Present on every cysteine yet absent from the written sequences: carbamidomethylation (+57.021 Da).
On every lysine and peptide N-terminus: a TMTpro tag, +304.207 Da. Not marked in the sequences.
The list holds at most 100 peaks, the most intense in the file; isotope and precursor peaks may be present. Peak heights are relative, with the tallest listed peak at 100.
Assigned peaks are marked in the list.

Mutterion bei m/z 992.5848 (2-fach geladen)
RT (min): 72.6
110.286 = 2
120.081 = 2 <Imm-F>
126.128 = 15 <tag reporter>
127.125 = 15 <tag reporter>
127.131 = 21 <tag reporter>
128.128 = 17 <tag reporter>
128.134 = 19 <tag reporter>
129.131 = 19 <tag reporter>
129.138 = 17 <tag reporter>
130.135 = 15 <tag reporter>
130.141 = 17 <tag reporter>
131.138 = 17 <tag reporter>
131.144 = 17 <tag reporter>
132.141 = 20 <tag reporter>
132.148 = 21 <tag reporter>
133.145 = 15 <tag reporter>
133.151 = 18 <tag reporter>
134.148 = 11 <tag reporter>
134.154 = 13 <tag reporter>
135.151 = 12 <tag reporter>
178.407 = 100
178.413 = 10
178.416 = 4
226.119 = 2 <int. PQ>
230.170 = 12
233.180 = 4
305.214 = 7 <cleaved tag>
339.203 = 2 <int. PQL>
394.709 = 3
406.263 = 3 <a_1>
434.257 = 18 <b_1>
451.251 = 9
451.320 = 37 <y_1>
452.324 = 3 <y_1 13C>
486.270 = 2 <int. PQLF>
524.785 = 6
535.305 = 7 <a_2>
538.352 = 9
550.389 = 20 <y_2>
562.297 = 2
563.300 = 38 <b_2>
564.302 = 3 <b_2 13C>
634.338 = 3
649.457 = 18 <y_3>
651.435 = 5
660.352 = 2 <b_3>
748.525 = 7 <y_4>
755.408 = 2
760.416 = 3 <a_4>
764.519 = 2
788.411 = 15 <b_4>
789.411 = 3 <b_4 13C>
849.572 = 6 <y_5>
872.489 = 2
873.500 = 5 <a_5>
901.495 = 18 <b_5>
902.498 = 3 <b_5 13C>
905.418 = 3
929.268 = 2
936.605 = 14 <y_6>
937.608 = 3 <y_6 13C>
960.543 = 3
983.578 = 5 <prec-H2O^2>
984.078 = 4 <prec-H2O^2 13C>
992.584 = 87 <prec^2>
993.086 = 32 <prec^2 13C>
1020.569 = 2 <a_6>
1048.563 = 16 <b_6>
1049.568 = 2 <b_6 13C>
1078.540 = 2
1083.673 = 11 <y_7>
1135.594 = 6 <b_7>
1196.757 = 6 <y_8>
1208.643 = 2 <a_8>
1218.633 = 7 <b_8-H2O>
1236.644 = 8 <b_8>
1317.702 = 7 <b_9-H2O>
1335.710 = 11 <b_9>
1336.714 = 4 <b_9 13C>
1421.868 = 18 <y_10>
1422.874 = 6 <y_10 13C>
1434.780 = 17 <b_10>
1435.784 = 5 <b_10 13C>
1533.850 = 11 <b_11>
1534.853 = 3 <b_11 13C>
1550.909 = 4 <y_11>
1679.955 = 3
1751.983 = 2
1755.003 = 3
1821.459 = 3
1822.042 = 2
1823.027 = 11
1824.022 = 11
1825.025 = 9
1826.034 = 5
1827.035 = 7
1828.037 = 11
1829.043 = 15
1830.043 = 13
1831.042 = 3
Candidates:
#1 EEPQLFSTVVVK (secure, 99%)
Theoretical neutral mass: 1983.1538 Da | Precursor mass error: +0.6 ppm | Backbone bonds with an ion: 11 of 11 | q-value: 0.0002 | Source protein: Protocadherin Fat 1 (FAT1, Q14517) | Protein positions: 903-914 | Taxon: Homo sapiens | Residues the ladder does not order: none

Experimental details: The sample derives from Homo sapiens. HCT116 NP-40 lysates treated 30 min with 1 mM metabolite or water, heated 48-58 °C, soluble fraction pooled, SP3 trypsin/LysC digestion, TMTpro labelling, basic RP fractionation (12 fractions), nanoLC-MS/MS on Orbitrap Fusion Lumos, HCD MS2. Proteolytic enzyme: trypsin. Fragment spectra were generated by HCD and measured on Orbitrap Fusion Lumos.